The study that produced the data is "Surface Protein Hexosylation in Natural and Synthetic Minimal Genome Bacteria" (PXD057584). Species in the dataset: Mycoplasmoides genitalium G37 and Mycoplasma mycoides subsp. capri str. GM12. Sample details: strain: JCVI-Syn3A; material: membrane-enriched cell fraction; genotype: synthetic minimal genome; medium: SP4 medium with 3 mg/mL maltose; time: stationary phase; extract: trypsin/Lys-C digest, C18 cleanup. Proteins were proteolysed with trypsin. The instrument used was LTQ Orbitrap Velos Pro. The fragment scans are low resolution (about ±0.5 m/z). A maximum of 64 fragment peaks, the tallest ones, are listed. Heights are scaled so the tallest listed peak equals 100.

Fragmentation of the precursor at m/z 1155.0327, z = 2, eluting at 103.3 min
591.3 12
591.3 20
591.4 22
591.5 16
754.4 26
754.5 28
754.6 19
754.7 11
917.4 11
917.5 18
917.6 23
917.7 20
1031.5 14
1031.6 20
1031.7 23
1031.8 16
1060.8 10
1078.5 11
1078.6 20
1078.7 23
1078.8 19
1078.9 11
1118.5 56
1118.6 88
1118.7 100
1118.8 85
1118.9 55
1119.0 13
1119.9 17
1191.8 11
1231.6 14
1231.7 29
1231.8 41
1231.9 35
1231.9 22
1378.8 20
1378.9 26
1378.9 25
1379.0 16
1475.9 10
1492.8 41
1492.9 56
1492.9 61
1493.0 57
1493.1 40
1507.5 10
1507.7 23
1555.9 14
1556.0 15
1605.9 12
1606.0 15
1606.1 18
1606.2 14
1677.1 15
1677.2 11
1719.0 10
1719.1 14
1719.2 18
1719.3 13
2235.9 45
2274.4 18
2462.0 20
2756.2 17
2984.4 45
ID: SEVTSEAINFISNYYSDDVR (good)
Modified residues: none
Chemical formula: C100H149N25O38
Error: +0.6 ppm
Matched intensity: 27%
Bonds covered: 10 of 19
Neutral mass: 2308.051 Da
Stretches of unproven order: S1-E6, S16-R20
Ion assignments: 591.4 [y5], 754.5 [y6], 917.6 [y7], 1031.7 [y8], 1118.7 [y9], 1231.8 [y10], 1378.9 [y11], 1492.9 [y12], 1606.1 [y13], 1677.1 [y14], 1078.7 [b10], 1191.8 [b11], 1556.0 [b14], 1719.2 [b15], 1475.9 [y12-NH3], 1060.8 [b10-H2O]